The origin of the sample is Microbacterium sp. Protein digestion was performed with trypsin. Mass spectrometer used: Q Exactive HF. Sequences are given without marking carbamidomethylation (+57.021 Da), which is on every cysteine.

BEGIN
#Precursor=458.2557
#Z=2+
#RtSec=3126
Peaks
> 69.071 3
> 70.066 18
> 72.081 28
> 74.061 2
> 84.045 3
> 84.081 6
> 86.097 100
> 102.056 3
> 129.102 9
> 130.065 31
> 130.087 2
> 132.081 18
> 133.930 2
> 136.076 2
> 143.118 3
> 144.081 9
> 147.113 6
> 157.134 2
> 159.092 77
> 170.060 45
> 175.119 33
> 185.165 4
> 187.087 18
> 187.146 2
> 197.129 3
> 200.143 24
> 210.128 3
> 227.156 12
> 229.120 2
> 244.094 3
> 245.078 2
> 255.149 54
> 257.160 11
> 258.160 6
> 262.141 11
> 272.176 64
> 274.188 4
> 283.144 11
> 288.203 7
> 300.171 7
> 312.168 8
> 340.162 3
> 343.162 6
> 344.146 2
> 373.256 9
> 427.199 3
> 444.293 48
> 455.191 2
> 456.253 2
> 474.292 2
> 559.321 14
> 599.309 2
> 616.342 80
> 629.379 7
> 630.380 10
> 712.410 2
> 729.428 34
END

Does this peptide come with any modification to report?
None.

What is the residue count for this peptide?
8 residues in total.

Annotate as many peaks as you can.
  72.081 immonium V
  86.097 immonium L/I
  159.092 immonium W
  175.119 y1
  244.094 internal GDA
  257.160 y2-NH3
  272.176 a2
  274.188 y2
  300.171 b2
  343.162 internal GDAV
  373.256 y3
  444.293 y4
  559.321 y5
  616.342 y6
  729.428 y7

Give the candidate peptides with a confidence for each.
1. WLGDAVVR - firm

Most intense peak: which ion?
What appears at m/z 86.097 is immonium L/I, namely the immonium ion of leucine or isoleucine.